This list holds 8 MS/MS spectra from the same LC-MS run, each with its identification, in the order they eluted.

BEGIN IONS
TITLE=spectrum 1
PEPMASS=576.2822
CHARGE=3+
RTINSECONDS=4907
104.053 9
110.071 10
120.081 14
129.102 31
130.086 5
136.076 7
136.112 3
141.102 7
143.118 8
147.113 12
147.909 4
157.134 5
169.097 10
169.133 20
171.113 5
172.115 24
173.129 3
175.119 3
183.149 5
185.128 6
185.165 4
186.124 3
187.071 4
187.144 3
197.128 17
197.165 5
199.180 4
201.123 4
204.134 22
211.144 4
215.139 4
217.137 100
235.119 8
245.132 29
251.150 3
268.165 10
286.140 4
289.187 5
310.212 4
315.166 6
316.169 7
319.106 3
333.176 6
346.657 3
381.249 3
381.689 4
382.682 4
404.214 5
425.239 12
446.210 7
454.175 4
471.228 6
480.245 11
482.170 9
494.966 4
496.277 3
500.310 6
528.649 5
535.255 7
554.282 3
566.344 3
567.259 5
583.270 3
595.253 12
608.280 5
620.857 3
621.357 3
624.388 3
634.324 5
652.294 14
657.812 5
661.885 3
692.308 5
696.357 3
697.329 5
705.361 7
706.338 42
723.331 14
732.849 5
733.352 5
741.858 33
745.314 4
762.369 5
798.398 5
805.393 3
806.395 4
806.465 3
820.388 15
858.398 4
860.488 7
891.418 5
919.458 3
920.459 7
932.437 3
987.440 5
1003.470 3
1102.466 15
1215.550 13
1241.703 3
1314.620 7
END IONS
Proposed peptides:
  MIAPVIDELAGDFEGK + a sodium ion in place of a proton (+21.982 Da) (site open) (0.90)
Protein: Thioredoxin (trx, A0AA86AJ72) | Species: Sulfurospirillum multivorans
Marked peaks: 104.05 -> imm(M), 120.08 -> imm(F), 129.10 -> y1-18, 130.09 -> y1-17, 141.10 -> internal AP-28, 147.11 -> y1, 157.13 -> internal IA-28, 169.10 -> internal AP, 169.13 -> internal PV-28, 185.13 -> internal IA, 186.12 -> y2-18, 187.07 -> internal EG, 197.13 -> internal PV, 204.13 -> y2, 217.14 -> a2, 245.13 -> b2, 268.17 -> internal APV, 310.21 -> internal PVI, 315.17 -> y3-18, 316.17 -> b3, 333.18 -> y3, 381.25 -> internal IAPV, 471.23 -> y13(3+), 480.25 -> y4, 608.28 -> y11(2+), 652.29 -> y6, 657.81 -> y12(2+), 697.33 -> y13-18(2+), 706.34 -> y13(2+), 723.33 -> y7, 732.85 -> y14-18(2+), 733.35 -> y14-18(2+) 13C, 741.86 -> y14(2+), 798.40 -> y15(2+), 891.42 -> b8, 1102.47 -> y10, 1215.55 -> y11, 1314.62 -> y12

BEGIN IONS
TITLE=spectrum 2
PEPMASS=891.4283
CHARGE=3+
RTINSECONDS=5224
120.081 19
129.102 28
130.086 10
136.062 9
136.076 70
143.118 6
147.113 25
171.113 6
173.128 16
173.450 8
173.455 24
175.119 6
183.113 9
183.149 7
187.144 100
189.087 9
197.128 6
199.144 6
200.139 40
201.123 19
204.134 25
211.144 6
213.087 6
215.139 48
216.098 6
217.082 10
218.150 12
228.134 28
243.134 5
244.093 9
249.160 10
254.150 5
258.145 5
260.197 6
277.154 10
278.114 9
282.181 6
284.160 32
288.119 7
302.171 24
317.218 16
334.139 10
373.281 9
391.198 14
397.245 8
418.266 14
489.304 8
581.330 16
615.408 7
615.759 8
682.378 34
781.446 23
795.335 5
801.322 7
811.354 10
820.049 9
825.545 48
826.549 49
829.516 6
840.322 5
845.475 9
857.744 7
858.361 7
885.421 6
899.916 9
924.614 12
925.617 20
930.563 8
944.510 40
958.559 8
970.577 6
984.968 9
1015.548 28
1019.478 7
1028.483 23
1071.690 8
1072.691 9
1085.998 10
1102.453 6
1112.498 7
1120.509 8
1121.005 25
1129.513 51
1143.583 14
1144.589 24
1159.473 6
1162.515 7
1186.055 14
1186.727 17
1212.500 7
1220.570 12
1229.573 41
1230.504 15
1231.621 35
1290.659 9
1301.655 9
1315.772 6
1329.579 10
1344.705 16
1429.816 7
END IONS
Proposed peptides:
  TLSISDSGIGMNEEELIENLGTIAK, carrying a calcium ion in place of two protons (+37.947 Da) at an undetermined site (0.90)
Protein: Chaperone protein HtpG (htpG, A0AA86AMI3) | Species: Sulfurospirillum multivorans
Marked peaks: 129.10 -> y1-18, 130.09 -> y1-17, 147.11 -> y1, 187.14 -> a2, 197.13 -> b2-18, 200.14 -> y2-18, 201.12 -> y2-17, 215.14 -> b2, 218.15 -> y2, 228.13 -> internal GIG, 258.15 -> internal SGI, 284.16 -> b3-18, 302.17 -> b3, 397.25 -> b4-18, 489.30 -> y5, 820.05 -> y23(3+), 845.48 -> y8, 857.74 -> y24(3+), 885.42 -> prec-18(3+), 899.92 -> y16(2+), 958.56 -> y9, 984.97 -> y18(2+), 1019.48 -> y19-18(2+), 1028.48 -> y19(2+), 1086.00 -> y20(2+), 1120.51 -> y21-18(2+), 1121.01 -> y21-17(2+), 1129.51 -> y21(2+), 1186.06 -> y22(2+), 1220.57 -> y23-18(2+), 1229.57 -> y23(2+)

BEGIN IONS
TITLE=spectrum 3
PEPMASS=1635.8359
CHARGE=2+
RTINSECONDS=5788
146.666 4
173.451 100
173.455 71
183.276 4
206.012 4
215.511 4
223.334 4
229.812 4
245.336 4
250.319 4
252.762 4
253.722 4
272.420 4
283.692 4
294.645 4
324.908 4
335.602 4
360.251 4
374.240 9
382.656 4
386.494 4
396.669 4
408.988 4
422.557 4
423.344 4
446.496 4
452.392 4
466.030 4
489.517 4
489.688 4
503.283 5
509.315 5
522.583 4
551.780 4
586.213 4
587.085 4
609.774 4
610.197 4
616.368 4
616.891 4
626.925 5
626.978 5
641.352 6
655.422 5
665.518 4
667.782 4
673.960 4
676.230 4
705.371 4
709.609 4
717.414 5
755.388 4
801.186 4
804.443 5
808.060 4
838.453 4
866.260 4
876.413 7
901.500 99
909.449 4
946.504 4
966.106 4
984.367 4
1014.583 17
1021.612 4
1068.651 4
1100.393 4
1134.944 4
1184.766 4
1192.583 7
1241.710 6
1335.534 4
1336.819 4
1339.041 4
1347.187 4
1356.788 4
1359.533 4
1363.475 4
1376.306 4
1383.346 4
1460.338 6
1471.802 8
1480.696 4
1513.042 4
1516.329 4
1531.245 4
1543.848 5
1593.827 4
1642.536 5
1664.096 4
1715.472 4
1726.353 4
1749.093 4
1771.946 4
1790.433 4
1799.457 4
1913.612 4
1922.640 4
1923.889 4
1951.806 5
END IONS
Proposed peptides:
  VGFTGETTTGQLIMQYATENIIPSTLELGGK as its M+1 isotope (0.90)
Theoretical neutral mass: 3268.6537 Da | Intensity explained: 25% | Protein: Acetaldehyde dehydrogenase (acoD, A0AA86ANZ3) | Species: Sulfurospirillum multivorans
Marked peaks: 374.24 -> y4, 503.28 -> y5, 616.37 -> y6, 641.35 -> internal PSTLEL, 717.41 -> y7, 804.44 -> y8, 876.41 -> b9-18, 901.50 -> y9, 1014.58 -> y10, 1192.58 -> b12, 1241.71 -> y12, 1471.80 -> y14

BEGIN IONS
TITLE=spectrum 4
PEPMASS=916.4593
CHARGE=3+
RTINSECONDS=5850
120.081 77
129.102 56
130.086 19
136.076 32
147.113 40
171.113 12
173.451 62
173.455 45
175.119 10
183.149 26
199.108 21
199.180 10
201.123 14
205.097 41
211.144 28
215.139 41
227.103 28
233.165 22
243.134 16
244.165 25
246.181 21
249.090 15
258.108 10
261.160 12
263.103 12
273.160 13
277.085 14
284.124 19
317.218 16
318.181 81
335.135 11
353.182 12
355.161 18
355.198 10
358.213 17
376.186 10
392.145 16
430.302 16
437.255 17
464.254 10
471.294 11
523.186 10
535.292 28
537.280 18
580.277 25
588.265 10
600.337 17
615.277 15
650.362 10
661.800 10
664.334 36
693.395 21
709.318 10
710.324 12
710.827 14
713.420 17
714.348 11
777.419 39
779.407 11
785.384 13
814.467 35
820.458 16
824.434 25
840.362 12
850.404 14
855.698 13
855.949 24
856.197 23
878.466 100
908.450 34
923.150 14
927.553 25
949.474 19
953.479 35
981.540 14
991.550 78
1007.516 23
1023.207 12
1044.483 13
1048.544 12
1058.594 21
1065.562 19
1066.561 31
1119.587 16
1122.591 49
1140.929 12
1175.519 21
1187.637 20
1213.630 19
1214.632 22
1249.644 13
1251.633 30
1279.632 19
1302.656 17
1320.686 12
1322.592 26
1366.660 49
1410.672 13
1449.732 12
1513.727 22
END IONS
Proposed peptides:
  M(+15.99)EPYVAHSIMFPLFLEMGNYIVK as its M+2 isotope (0.85)
  MEPYVAH(+15.99)SIMFPLFLEMGNYIVK as its M+2 isotope (0.10)
The fragments leave the site open.
Theoretical neutral mass: 2744.3416 Da | Intensity explained: 26% | Protein: Colicin V production protein-like (SMUL_0756, A0AA86DYV2) | Species: Sulfurospirillum multivorans
Marked peaks for the leading candidate: 120.08 -> imm(F), 129.10 -> y1-18, 130.09 -> y1-17, 136.08 -> imm(Y), 147.11 -> y1, 246.18 -> y2, 249.09 -> a2, 277.09 -> b2, 335.14 -> internal GNY, 358.21 -> internal FPL, 471.29 -> internal PLFL, 588.27 -> b10(2+), 600.34 -> internal PLFLE, 661.80 -> b11(2+), 693.40 -> y6, 710.32 -> b12(2+), 710.83 -> b12(2+) 13C, 824.43 -> y7, 953.48 -> y8, 1044.48 -> b9, 1048.54 -> y9-18, 1066.56 -> y9, 1175.52 -> b10, 1213.63 -> y10, 1214.63 -> y10 13C, 1322.59 -> b11

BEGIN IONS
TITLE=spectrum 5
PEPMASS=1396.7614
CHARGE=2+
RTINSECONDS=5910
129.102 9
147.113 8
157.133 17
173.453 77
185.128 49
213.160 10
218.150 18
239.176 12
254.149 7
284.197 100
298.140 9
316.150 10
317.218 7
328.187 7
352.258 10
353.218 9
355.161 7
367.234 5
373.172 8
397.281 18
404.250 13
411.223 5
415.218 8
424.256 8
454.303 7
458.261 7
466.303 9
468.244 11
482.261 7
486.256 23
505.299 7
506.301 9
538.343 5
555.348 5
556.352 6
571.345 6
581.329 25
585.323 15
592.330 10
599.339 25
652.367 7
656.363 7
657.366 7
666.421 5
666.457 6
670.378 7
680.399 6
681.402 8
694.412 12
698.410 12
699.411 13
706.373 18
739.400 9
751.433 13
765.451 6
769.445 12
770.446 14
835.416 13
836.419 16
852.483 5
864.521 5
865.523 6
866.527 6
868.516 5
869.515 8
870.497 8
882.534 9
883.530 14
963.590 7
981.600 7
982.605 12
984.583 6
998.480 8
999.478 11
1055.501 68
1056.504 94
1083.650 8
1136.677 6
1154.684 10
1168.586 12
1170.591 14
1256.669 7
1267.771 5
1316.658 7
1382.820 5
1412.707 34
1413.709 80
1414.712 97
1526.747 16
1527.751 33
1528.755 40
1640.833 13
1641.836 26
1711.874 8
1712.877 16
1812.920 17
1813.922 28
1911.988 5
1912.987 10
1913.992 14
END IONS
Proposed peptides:
  ALVLN(+0.98)SIGLVTALNPFIGYENSTSVAK (0.95)
Theoretical neutral mass: 2791.5008 Da | Mass error: +2.7 ppm | Intensity explained: 37% | Protein: Aspartate ammonia-lyase (aspA2, A0AA86E0R0) | Species: Sulfurospirillum multivorans
Marked peaks: 129.10 -> y1-18, 147.11 -> y1, 157.13 -> a2, 185.13 -> b2, 218.15 -> y2, 284.20 -> b3, 298.14 -> internal LN(+0.98)S-18, 316.15 -> internal LN(+0.98)S, 317.22 -> y3, 328.19 -> internal VLN(+0.98), 373.17 -> internal N(+0.98)SIG, 397.28 -> b4, 404.25 -> y4, 415.22 -> internal VLN(+0.98)S, 505.30 -> y5, 571.35 -> a6, 581.33 -> b6-18, 592.33 -> y6, 599.34 -> b6, 694.41 -> b7-18, 706.37 -> y7, 751.43 -> b8-18, 769.45 -> b8, 835.42 -> y8, 864.52 -> b9-18, 882.53 -> b9, 963.59 -> b10-18, 981.60 -> b10, 998.48 -> y9, 1055.50 -> y10, 1168.59 -> y11, 1412.71 -> y13, 1526.75 -> y14

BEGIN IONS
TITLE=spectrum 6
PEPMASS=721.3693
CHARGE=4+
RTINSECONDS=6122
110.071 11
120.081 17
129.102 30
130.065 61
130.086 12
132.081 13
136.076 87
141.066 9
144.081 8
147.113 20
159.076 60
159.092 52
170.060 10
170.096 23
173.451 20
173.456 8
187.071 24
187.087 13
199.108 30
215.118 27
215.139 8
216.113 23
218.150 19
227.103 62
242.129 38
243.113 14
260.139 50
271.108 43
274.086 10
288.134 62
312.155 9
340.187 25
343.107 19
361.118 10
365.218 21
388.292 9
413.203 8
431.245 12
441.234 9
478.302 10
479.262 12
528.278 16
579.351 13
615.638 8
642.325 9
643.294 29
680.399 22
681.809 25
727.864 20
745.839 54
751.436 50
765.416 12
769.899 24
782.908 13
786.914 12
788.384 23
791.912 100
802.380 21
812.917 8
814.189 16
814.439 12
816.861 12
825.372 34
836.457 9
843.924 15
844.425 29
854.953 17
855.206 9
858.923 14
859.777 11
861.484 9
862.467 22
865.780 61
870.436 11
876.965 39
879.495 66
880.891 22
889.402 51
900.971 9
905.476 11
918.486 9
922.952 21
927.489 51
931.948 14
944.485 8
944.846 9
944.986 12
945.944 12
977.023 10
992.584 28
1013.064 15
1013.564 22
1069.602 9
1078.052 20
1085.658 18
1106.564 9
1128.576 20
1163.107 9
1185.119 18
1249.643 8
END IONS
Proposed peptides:
  WTPELTSDVTGIPVDQIIQATTLFAK with a calcium ion in place of two protons (+37.947 Da) (unlocalised) (0.90)
Protein: Formate dehydrogenase, catalytic subunit alpha FdhA (fdhA3, A0AA86AQU3) | Species: Sulfurospirillum multivorans
Marked peaks: 120.08 -> imm(F), 129.10 -> y1-18, 130.09 -> y1-17, 147.11 -> y1, 159.09 -> imm(W), 218.15 -> y2, 260.14 -> a2, 288.13 -> b2, 340.19 -> internal PEL, 365.22 -> y3, 431.25 -> y8-18(2+), 441.23 -> internal TPEL, 478.30 -> y4, 579.35 -> y5, 643.29 -> internal PELTSD, 680.40 -> y6, 751.44 -> y7, 782.91 -> y14-18(2+), 791.91 -> y14(2+), 861.48 -> y8-18, 862.47 -> y8-17, 876.97 -> y16(2+), 879.50 -> y8, 918.49 -> y17-18(2+), 927.49 -> y17(2+), 977.02 -> y18(2+), 992.58 -> y9, 1078.05 -> y20(2+), 1128.58 -> y21(2+), 1185.12 -> y22(2+), 1249.64 -> y23(2+)

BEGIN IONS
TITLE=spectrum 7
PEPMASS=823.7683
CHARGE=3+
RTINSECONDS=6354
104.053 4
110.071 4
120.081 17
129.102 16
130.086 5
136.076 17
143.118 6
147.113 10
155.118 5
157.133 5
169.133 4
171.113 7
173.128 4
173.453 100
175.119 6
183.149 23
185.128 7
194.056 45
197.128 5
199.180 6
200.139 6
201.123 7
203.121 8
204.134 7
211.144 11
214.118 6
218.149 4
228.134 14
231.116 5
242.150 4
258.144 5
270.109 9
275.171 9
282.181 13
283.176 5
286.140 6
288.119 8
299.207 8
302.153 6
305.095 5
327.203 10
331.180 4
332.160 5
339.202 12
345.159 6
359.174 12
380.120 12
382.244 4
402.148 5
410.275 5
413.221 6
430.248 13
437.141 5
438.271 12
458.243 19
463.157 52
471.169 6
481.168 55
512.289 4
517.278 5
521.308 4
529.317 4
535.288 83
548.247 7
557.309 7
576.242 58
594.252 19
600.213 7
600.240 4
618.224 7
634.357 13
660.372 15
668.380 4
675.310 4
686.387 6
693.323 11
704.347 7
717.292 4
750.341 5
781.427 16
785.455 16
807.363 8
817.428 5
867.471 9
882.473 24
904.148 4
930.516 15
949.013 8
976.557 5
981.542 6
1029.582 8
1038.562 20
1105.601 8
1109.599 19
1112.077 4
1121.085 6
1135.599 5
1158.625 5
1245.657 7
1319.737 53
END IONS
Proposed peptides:
  GNADTIVGGIMVPIAGVTFVPYAGK and a sodium ion in place of a proton (+21.982 Da), position not fixed by the fragments (0.90)
Protein: Porin (SMUL_3013, A0AA86DZD5) | Species: Sulfurospirillum multivorans
Marked peaks: 104.05 -> imm(M), 120.08 -> imm(F), 129.10 -> y1-18, 130.09 -> y1-17, 136.08 -> imm(Y), 143.12 -> internal GI-28, 147.11 -> y1, 157.13 -> internal IA-28, 169.13 -> internal VP-28, 171.11 -> internal GI, 173.13 -> internal VT-28, 183.15 -> internal PI-28, 185.13 -> internal IA, 197.13 -> internal VP, 201.12 -> internal VT, 203.12 -> internal MV-28, 204.13 -> y2, 211.14 -> internal PI, 214.12 -> internal VGG, 228.13 -> internal GGI, 231.12 -> internal MV, 242.15 -> internal IAG, 258.14 -> y3-17, 275.17 -> y3, 282.18 -> internal PIA, 302.15 -> internal GIM, 327.20 -> internal IVGG, 332.16 -> internal PYA, 339.20 -> internal PIAG, 359.17 -> internal GGIM, 380.12 -> b4, 438.27 -> internal PIAGV, 463.16 -> b5-18, 481.17 -> b5, 535.29 -> y5, 576.24 -> b6-18, 594.25 -> b6, 634.36 -> y6, 660.37 -> y13(2+), 675.31 -> b7-18, 693.32 -> b7, 750.34 -> b8, 781.43 -> y7, 807.36 -> b9, 882.47 -> y8, 981.54 -> y9, 1038.56 -> y10, 1109.60 -> y11, 1319.74 -> y13

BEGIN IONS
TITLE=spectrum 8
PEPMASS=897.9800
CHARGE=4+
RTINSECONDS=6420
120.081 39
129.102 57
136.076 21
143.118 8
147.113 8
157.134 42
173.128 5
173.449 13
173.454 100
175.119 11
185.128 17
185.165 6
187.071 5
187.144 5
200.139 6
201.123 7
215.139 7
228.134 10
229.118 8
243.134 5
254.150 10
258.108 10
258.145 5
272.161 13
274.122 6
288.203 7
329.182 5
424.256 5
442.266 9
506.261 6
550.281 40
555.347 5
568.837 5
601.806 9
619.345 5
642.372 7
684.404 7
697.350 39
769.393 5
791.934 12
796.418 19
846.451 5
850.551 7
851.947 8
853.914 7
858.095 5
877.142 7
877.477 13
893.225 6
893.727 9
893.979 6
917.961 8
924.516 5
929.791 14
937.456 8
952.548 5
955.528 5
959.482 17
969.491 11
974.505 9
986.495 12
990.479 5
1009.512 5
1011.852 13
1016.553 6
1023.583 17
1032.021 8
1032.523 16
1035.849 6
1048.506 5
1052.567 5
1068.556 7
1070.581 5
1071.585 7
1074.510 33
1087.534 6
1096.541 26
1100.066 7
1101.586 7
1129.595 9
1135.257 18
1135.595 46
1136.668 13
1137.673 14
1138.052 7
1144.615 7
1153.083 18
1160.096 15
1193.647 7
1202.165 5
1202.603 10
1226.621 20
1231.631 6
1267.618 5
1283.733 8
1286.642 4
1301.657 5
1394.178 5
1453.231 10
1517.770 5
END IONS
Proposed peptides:
  AISLGIKPENIFIEDLKEEFVKDYVFPMFR as its M+1 isotope (0.99)
Theoretical neutral mass: 3586.8786 Da | Intensity explained: 60% | Protein: Argininosuccinate synthase (argG, A0AA86ANM8) | Species: Sulfurospirillum multivorans
Marked peaks: 120.08 -> imm(F), 136.08 -> imm(Y), 157.13 -> a2, 173.13 -> internal IS-28, 175.12 -> y1, 185.13 -> b2, 200.14 -> internal NI-28, 201.12 -> internal IS, 215.14 -> internal IE-28, 228.13 -> internal NI, 229.12 -> internal DL, 243.13 -> internal IE, 254.15 -> b3-18, 258.15 -> internal KE, 272.16 -> b3, 424.26 -> b5-18, 442.27 -> b5, 506.26 -> internal VKDY, 550.28 -> y4, 555.35 -> b6, 568.84 -> b11(2+), 601.81 -> y9(2+), 642.37 -> b12(2+), 697.35 -> y5, 796.42 -> y6, 853.91 -> y13(2+), 877.14 -> b23(3+), 877.48 -> b23(3+) 13C, 893.23 -> prec-18(4+), 917.96 -> y14(2+), 959.48 -> y7, 974.51 -> y15(2+), 1011.85 -> y24(3+), 1023.58 -> b10, 1032.02 -> y16(2+), 1032.52 -> y16(2+) 13C, 1068.56 -> y26(3+), 1070.58 -> b19(2+), 1074.51 -> y8, 1087.53 -> y17-18(2+), 1096.54 -> y17(2+), 1135.26 -> y28(3+), 1135.60 -> b20-17(2+), 1136.67 -> b11, 1137.67 -> b11 13C, 1153.08 -> y18(2+), 1193.65 -> b21(2+), 1202.60 -> y9, 1226.62 -> y19(2+), 1283.73 -> b12, 1453.23 -> y23(2+)

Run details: The study covers Sulfurospirillum multivorans and Sulfurospirillum cavolei NBRC 109482. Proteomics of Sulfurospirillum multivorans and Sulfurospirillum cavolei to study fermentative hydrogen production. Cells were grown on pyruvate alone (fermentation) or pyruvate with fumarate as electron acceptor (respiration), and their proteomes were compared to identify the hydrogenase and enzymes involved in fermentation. Experimental condition: material: cells; extract: crude extract, short SDS gel cleanup. Digestion of the proteins employed trypsin. Tandem mass spectra were obtained on Orbitrap Fusion by means of HCD fragmentation.